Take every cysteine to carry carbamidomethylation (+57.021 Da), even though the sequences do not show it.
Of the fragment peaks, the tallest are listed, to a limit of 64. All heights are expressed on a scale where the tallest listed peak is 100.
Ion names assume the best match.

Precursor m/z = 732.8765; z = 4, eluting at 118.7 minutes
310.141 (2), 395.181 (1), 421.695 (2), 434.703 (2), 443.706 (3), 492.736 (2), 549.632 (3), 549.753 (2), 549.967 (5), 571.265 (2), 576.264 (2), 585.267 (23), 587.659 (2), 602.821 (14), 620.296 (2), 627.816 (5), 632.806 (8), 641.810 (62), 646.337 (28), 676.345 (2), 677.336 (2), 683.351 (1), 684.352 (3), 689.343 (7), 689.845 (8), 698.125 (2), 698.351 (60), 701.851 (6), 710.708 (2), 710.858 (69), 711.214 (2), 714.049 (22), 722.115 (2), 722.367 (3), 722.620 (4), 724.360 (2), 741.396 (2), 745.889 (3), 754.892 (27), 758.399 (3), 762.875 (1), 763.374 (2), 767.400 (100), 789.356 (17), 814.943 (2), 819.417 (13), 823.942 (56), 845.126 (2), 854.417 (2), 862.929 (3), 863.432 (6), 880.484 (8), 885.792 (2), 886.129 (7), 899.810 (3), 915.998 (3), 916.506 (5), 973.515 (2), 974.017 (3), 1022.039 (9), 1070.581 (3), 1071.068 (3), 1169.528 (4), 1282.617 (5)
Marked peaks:
| m/z | ion |
|---|---|
| 310.141 | internal-PPD |
| 395.181 | b6^2 |
| 434.703 | b7-H2O^2 |
| 443.706 | b7^2 |
| 549.632 | y14^3 |
| 549.753 | b9^2 |
| 549.967 | y14^3 isotope |
| 576.264 | b10-H2O^2 |
| 585.267 | b10^2 |
| 602.821 | y10^2 |
| 632.806 | b11-H2O^2 |
| 641.810 | b11^2 |
| 646.337 | y11^2 |
| 689.343 | b12-H2O^2 |
| 689.845 | b12-NH3^2 |
| 698.351 | b12^2 |
| 701.851 | y12-H2O^2 |
| 710.858 | y12^2 |
| 714.049 | y19^3 |
| 745.889 | b13-H2O^2 |
| 754.892 | b13^2 |
| 758.399 | y13-H2O^2 |
| 767.400 | y13^2 |
| 789.356 | b6 |
| 814.943 | y14-H2O^2 |
| 819.417 | b14^2 |
| 823.942 | y14^2 |
| 854.417 | b15-NH3^2 |
| 862.929 | b15^2 |
| 863.432 | b15^2 isotope |
| 880.484 | y15^2 |
| 885.792 | y23^3 |
| 915.998 | y16^2 |
| 916.506 | y16^2 isotope |
| 973.515 | y17^2 |
| 974.017 | y17^2 isotope |
| 1022.039 | y18^2 |
| 1070.581 | y19^2 |
| 1169.528 | b10 |
| 1282.617 | b11 |
Peptide: LCERETPPDALILESPFTNIREEAK, probability 90%
Modified residues: only the fixed ones
Mass error: +2.4 ppm
Share of listed intensity explained: 91%
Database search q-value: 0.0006
Protein's organism: Mus musculus
Order not shown by the fragments: L1-C2, E3-T6, P16-K25

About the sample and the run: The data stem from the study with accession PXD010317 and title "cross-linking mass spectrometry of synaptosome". Taxon: Mus musculus. The sample: run type: fraction series; strain: C57BL/6; material: cerebellum; extract: synaptosome fraction; treatment: DSSO cross-linking; fraction: SCX fraction 17. Proteolysis was carried out with trypsin. Which instrument and fragmentation? LTQ Orbitrap Elite and CID.